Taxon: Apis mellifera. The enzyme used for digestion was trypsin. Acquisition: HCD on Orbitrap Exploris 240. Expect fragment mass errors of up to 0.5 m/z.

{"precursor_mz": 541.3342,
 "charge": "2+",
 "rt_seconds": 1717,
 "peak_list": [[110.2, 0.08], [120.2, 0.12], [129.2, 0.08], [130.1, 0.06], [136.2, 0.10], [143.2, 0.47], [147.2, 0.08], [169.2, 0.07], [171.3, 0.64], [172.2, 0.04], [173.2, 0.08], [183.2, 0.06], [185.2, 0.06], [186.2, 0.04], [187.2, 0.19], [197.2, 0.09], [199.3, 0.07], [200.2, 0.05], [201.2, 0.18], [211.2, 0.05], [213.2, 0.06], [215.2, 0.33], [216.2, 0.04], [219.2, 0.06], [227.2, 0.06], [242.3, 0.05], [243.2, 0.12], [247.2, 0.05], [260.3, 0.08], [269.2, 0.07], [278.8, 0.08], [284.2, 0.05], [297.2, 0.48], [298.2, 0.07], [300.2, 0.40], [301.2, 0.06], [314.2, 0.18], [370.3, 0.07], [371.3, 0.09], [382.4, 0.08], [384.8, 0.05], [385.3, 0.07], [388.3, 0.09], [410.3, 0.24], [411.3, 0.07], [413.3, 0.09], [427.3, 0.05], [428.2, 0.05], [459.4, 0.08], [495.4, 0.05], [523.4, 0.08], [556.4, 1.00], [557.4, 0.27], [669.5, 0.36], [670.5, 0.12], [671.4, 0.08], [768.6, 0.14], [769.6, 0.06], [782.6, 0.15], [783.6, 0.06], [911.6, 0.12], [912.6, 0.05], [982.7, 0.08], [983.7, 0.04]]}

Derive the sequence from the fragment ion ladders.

At charge 2+, a precursor m/z of 541.3342 gives a neutral mass of 1080.654 Da.

y ladder, read from the C-terminal end, beginning with water plus a proton (19.018):
y1 147.2: +128.2 = K/Q
y2 260.3: +113.1 = L/I
y3 388.3: +128.0 = K/Q
y4 459.4: +71.1 = A
y5 556.4: +97.0 = P
y6 669.5: +113.1 = L/I
y7 782.6: +113.1 = L/I
y8 911.6: +129.0 = E
y9 982.7: +71.1 = A
Delta mass, final y ion to intact peptide (MH+): 99.0 = V

b ladder as read from the N-terminus, with a proton (1.007) as the base:
b2 171.3: +170.3 = a gap that fits A + V, or G + L/I (order open)
b3 300.2: +128.9 = E
b4 413.3: +113.1 = L/I

This spectrum was matched to VAEILPAQLK, which has a computed mass of 1080.654 Da. The masses do not tell L from I or K from Q, so that choice is not read from the ladders.

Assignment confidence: confident
Peak assignments: 129.2 y1-18 | 143.2 a2 | 147.2 y1 | 171.3 b2 | 242.3 y2-18 | 243.2 y2-17 | 260.3 y2 | 278.8 y5^2+ | 300.2 b3 | 370.3 y3-18 | 371.3 y3-17 | 385.3 a4 | 388.3 y3 | 413.3 b4 | 459.4 y4 | 556.4 y5 | 557.4 y5 isotope | 669.5 y6 | 670.5 y6 isotope | 782.6 y7 | 783.6 y7 isotope | 911.6 y8 | 912.6 y8 isotope | 982.7 y9 | 983.7 y9 isotope